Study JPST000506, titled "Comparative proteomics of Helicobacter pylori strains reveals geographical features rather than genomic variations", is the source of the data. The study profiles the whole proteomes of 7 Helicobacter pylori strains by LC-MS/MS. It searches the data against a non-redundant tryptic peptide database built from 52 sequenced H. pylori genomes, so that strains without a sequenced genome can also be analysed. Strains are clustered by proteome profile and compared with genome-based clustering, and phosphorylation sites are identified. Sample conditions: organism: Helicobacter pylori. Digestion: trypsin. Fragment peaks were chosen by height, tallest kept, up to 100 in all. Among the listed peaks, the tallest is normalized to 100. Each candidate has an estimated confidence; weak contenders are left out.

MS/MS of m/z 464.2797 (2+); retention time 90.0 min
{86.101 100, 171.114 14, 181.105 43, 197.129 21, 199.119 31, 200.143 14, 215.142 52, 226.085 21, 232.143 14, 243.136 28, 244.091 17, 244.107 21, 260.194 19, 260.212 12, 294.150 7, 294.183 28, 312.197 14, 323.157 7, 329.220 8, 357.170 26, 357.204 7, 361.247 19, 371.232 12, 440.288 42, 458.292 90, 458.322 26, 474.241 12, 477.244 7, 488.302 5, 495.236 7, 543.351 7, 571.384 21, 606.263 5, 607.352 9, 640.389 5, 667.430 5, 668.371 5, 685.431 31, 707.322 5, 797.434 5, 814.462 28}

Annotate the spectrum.
y2 260.194, y3 361.247, y4 458.292, y5 571.384, y6 685.431, y7 814.462, b2 243.136, b3 357.170, b6 668.371, y4-H2O 440.288, y7-NH3 797.434, a2 215.142

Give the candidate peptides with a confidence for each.
IENIPTIK - fairly confident, 90%; or IENPITLK - doubtful, 10%
Another sequence also explains some of the peaks.

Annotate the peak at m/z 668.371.
The ion b6 accounts for m/z 668.371: the first 6 residues (IENIPT), charge 1+.